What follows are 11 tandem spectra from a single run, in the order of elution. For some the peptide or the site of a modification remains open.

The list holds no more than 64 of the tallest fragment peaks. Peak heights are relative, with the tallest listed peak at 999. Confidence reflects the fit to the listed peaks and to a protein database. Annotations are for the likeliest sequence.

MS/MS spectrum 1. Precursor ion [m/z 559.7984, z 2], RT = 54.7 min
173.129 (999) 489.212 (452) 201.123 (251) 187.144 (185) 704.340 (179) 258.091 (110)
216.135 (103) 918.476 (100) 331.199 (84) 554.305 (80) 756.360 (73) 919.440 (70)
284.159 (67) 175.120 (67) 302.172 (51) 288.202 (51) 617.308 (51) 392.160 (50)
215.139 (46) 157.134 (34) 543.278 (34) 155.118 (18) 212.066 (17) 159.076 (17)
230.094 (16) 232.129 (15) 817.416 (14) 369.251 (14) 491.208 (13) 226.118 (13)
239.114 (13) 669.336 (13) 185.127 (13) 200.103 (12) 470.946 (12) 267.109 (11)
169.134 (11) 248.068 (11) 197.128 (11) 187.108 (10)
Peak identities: nothing assigned
Candidate sequences: no peptide assigned

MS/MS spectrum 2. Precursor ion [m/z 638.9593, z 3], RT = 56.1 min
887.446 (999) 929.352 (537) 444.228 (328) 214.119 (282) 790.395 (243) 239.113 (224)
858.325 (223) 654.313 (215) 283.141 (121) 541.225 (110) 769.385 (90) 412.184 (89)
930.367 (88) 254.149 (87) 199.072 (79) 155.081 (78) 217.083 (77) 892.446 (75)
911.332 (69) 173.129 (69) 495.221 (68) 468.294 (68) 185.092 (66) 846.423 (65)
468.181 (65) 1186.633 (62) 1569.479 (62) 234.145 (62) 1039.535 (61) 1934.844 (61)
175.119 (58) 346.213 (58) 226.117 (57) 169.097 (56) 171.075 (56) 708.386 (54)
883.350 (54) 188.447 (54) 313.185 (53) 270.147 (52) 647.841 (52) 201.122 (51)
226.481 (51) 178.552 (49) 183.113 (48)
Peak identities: PG internal at 155.081, LS-CO internal at 173.129, LS-H2O internal at 183.113, SE-H2O internal at 199.072, LS internal at 201.122, SE internal at 217.083, y2 at 234.145, VPG internal at 254.149, PGQ internal at 283.141, PGQE internal at 412.184, y8^2+ at 444.228, b5 at 468.181, PGQEE internal at 541.225, PGQEEL internal at 654.313, y7 at 790.395, b9 at 858.325, y8 at 887.446, b10 at 929.352, y10-H2O at 1039.535
Candidate sequences:
  (+27.99)-GSHGTSSSEAVPGQEELSK	outside chance
  GS(+27.99)HGTSSSEAVPGQEELSK	outside chance
The site of the modification is ambiguous.

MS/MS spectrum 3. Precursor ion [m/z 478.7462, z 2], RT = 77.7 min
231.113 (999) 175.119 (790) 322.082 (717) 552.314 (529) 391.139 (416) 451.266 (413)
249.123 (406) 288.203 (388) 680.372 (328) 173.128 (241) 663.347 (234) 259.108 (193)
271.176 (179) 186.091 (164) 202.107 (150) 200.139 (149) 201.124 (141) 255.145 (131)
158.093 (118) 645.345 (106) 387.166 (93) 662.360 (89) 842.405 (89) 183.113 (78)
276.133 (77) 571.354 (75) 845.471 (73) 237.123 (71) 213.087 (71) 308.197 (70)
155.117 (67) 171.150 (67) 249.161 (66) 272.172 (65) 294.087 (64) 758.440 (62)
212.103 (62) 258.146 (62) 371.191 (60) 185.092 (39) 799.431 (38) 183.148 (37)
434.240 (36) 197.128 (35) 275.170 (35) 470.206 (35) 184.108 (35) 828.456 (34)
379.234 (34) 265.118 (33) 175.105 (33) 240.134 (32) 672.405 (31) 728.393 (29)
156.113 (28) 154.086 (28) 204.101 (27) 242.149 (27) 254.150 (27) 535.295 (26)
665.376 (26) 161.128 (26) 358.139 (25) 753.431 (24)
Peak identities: y1-NH3 at 158.093, y1 at 175.119, TY-CO internal at 237.123, a2 at 249.123, b2-H2O at 259.108, TY internal at 265.118, y2-NH3 at 271.176, FQ internal at 276.133, y2 at 288.203, b3-H2O at 387.166, y3-NH3 at 434.240, y3 at 451.266, y4 at 552.314, y5-H2O at 662.360, y5-NH3 at 663.347, y5 at 680.372
Candidate sequences:
  EFQTYIR	probable
Theoretical neutral mass: 955.4763 Da
Share of listed intensity explained: 45%

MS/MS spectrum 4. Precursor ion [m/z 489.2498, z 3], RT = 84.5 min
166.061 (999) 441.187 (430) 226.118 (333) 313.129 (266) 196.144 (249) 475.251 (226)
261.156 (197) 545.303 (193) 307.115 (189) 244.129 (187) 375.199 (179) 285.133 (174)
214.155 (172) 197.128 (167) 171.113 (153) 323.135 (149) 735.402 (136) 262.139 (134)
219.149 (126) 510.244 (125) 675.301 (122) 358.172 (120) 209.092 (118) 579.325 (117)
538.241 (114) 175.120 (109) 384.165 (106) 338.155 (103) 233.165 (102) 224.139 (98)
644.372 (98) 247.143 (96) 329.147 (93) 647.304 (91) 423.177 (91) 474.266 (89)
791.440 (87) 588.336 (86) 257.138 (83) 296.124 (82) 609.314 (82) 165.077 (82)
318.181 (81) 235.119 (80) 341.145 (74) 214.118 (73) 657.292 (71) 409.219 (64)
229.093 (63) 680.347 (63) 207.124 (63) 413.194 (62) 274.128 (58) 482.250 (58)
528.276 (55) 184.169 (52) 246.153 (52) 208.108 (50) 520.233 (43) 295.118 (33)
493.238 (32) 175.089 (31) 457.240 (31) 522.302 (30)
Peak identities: b1 at 166.061, VA internal at 171.113, PH-CO internal at 207.124, VN internal at 214.118, FV-CO internal at 219.149, AGP internal at 226.118, NN internal at 229.093, PH internal at 235.119, y2-NH3 at 244.129, FV internal at 247.143, y2 at 261.156, a2 at 285.133, b2-H2O at 295.118, b2 at 313.129, FVA internal at 318.181, b6-H2O^2+ at 329.147, b6^2+ at 338.155, y3-NH3 at 358.172, y3 at 375.199, b3 at 384.165, a4 at 413.194, b4-H2O at 423.177, b4 at 441.187, y4-NH3 at 457.240, y4 at 474.266, a5 at 510.244, b5-H2O at 520.233, y5-NH3 at 528.276, b5 at 538.241, y5 at 545.303, y6 at 644.372, a6 at 647.304, b6-H2O at 657.292, b6 at 675.301, y7 at 791.440
Candidate sequences:
  (+27.99)-HFAGPHFVAVNNK	probable
Theoretical neutral mass: 1464.7262 Da
Share of listed intensity explained: 64%
From protein: Tripartite motif-containing protein 3 (Trim3, Q9R1R2)

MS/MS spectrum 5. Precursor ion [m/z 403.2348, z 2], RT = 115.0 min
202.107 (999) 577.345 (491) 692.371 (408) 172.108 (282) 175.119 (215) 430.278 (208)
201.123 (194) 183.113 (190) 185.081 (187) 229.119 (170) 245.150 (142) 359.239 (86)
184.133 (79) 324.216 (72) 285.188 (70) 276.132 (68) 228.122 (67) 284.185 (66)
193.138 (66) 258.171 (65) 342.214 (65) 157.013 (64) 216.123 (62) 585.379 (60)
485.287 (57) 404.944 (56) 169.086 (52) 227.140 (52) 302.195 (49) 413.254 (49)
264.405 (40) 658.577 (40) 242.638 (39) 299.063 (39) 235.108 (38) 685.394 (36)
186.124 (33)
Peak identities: y1-NH3 at 172.108, a2 at 201.123, b2 at 229.119, FAG internal at 276.132, y2-NH3 at 285.188, y3-NH3 at 342.214, y3 at 359.239, y4-NH3 at 413.254, y4 at 430.278, y5 at 577.345, y6 at 692.371
Candidate sequences:
  IDFAGLR(+14.02)	favoured

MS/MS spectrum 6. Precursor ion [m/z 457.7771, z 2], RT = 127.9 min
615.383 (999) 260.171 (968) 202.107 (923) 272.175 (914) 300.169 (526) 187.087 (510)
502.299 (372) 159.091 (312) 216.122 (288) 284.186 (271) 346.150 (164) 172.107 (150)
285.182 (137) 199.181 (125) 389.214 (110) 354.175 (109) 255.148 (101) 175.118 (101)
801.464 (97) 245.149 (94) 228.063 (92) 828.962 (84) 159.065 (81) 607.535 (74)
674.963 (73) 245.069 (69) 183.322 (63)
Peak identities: imm. W at 159.091, y1-NH3 at 172.107, y2 at 260.171, a2 at 272.175, b2 at 300.169, y3 at 389.214, y4 at 502.299, y5 at 615.383, y6 at 801.464
Candidate sequences:
  LWIIEAR(+14.02)	favoured
  LWIIE(+14.02)AR	outside chance
The site of the modification is ambiguous.
From protein: Ras/Rap GTPase-activating protein SynGAP (Syngap1, F6SEU4)

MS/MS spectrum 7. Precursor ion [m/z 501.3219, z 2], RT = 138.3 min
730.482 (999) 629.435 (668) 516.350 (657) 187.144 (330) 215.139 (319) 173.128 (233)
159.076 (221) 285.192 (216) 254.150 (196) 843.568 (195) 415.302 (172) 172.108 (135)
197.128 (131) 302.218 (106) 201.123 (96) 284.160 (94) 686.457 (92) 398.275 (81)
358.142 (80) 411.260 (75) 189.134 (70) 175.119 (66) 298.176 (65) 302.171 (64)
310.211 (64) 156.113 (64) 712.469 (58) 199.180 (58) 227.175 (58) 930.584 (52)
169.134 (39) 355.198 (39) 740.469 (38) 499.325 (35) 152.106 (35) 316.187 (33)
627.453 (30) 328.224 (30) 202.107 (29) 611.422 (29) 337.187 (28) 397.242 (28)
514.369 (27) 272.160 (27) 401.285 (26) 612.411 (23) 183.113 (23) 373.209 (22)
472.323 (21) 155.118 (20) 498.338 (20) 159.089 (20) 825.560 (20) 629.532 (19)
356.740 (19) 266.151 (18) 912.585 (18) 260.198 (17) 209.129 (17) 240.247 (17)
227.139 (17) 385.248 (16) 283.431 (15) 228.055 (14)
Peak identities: b2 at 159.076, y1-NH3 at 172.108, SL-CO internal at 173.128, SL-H2O internal at 183.113, LT-CO internal at 187.144, y1 at 189.134, LT-H2O internal at 197.128, LL-CO internal at 199.180, SL internal at 201.123, LT internal at 215.139, LL internal at 227.175, b3-H2O at 254.150, b3 at 272.160, SLT-H2O internal at 284.160, y2-NH3 at 285.192, TLT-H2O internal at 298.176, SLT internal at 302.171, y2 at 302.218, LTL-H2O internal at 310.211, TLT internal at 316.187, LTL internal at 328.224, b4-H2O at 355.198, y6-H2O^2+ at 356.740, b4 at 373.209, y3-NH3 at 398.275, y3 at 415.302, y4-H2O at 498.338, y4-NH3 at 499.325, y4 at 516.350, y5-H2O at 611.422, y5-NH3 at 612.411, y5 at 629.435, y6-H2O at 712.469, y6 at 730.482, y7-H2O at 825.560, y7 at 843.568, y8-H2O at 912.585
Candidate sequences:
  ASLTLTLLR(+14.02)	probable
Theoretical neutral mass: 1000.6281 Da
Share of listed intensity explained: 86%
From protein: Intercellular adhesion molecule 5 (Icam5, Q60625)

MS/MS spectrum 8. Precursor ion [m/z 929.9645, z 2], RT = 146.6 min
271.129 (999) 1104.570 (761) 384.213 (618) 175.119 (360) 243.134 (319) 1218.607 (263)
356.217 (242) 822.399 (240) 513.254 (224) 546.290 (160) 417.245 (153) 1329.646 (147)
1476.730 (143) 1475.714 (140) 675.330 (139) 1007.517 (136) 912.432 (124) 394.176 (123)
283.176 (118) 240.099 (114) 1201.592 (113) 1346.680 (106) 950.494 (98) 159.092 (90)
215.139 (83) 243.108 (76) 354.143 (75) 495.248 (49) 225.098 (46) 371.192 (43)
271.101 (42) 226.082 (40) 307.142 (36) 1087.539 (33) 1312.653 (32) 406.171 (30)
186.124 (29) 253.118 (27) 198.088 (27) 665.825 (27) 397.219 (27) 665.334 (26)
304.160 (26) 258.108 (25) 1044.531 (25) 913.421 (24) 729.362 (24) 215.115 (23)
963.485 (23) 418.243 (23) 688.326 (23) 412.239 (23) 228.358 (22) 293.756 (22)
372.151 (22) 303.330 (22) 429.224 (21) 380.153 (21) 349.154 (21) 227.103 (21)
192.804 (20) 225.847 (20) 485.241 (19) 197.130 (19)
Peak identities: y1 at 175.119, GK internal at 186.124, QN-CO internal at 215.115, EQ-H2O internal at 240.099, QN internal at 243.108, a2 at 243.134, b2-H2O at 253.118, EQ internal at 258.108, b2 at 271.129, PGK internal at 283.176, y2 at 304.160, EQN-H2O internal at 354.143, a3 at 356.217, LEQ internal at 371.192, EQN internal at 372.151, b3 at 384.213, NPGK internal at 397.219, y3 at 417.245, b4-H2O at 495.248, b4 at 513.254, y4 at 546.290, y5 at 675.330, PGKFEE internal at 688.326, y12-H2O^2+ at 729.362, y6 at 822.399, y7 at 950.494, y8 at 1007.517, y9-NH3 at 1087.539, y9 at 1104.570, y10-NH3 at 1201.592, y10 at 1218.607, y11-NH3 at 1329.646, y11 at 1346.680, y12 at 1475.714
Candidate sequences:
  (+27.99)-ELLEQNPGKFEELER	probable
Theoretical neutral mass: 1857.9109 Da
Share of listed intensity explained: 83%
From protein: TBC1 domain family member 10B (Tbc1d10b, Q8BHL3)

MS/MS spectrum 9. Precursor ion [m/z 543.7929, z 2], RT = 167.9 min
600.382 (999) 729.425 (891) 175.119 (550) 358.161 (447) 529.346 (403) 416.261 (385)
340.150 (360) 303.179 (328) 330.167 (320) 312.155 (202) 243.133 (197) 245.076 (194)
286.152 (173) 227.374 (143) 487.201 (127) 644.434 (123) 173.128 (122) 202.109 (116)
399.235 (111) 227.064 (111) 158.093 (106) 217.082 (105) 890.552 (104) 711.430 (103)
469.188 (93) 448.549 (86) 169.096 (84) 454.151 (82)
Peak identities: y1-NH3 at 158.093, y1 at 175.119, a2 at 217.082, b2-H2O at 227.064, LE internal at 243.133, b2 at 245.076, y2-NH3 at 286.152, y2 at 303.179, a3 at 330.167, b3-H2O at 340.150, b3 at 358.161, y3-NH3 at 399.235, y3 at 416.261, b4-H2O at 469.188, b4 at 487.201, y4 at 529.346, y5 at 600.382, y6 at 729.425
Candidate sequences:
  (+27.99)-ESLEALLQR	probable
Theoretical neutral mass: 1085.5717 Da
Share of listed intensity explained: 84%
From protein: Pre-mRNA-processing factor 6 (Prpf6, Q91YR7)

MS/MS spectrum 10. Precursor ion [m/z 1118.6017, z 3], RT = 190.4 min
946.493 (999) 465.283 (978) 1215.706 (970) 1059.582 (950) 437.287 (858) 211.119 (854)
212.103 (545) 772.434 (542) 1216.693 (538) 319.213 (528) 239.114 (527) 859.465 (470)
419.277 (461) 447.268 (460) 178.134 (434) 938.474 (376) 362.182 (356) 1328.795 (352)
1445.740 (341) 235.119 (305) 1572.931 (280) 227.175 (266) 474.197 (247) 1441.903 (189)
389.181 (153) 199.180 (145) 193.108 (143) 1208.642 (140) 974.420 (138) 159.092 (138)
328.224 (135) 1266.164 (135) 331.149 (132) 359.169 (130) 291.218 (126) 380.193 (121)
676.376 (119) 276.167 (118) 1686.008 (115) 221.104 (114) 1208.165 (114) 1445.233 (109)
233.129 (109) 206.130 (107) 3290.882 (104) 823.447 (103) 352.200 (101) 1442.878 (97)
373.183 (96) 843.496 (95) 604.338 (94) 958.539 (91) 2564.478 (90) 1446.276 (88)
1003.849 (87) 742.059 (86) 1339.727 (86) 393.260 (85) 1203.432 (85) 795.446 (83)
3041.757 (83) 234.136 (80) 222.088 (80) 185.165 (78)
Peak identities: nothing assigned
Candidate sequences: not identified

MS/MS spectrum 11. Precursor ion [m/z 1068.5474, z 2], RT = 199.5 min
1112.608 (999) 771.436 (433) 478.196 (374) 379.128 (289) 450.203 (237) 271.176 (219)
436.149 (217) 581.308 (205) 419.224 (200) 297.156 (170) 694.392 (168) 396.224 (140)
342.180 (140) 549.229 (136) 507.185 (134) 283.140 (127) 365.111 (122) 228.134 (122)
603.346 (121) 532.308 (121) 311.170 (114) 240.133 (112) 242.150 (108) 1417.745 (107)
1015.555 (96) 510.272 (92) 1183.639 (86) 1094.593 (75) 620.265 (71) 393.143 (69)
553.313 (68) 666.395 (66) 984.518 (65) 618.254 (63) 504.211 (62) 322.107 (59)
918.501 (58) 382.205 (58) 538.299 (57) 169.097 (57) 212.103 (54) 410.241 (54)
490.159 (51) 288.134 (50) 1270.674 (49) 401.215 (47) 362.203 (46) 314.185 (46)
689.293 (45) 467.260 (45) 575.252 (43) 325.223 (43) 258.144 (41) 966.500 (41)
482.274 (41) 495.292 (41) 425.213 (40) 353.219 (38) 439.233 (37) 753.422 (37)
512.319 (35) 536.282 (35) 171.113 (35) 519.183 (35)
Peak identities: AP internal at 169.097, VA internal at 171.113, b2 at 228.134, PAA internal at 240.133, VAA internal at 242.150, y2-NH3 at 258.144, C(+47.98)VA internal at 322.107, PPF internal at 342.180, PAAI internal at 353.219, y3 at 362.203, NC(+47.98)V internal at 365.111, b3 at 379.128, C(+47.98)VAA internal at 393.143, y4-H2O at 401.215, PAAIG internal at 410.241, y4 at 419.224, NC(+47.98)VA internal at 436.149, PPFP internal at 439.233, a4 at 450.203, b4 at 478.196, PPFPA internal at 510.272, y5 at 532.308, b5 at 549.229, PPFPAA internal at 581.308, y6 at 603.346, b6 at 620.265, y8-H2O at 753.422, y8 at 771.436, y9 at 918.501, y10 at 1015.555, y11-H2O at 1094.593, y11 at 1112.608, y12 at 1183.639, y13 at 1270.674, y14 at 1417.745
Candidate sequences:
  INC(+47.98)VAAVFSAPPFPAAIGSQK	probable
Theoretical neutral mass: 2135.0721 Da
Share of listed intensity explained: 70%
From protein: PH and SEC7 domain-containing protein 3 (Psd3, Q2PFD7)

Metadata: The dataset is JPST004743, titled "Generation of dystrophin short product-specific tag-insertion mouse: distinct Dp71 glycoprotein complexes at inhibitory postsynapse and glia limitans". Sample source (organism): Mus musculus. The sample was digested using trypsin. Tandem mass spectra were obtained on Q Exactive by means of HCD fragmentation.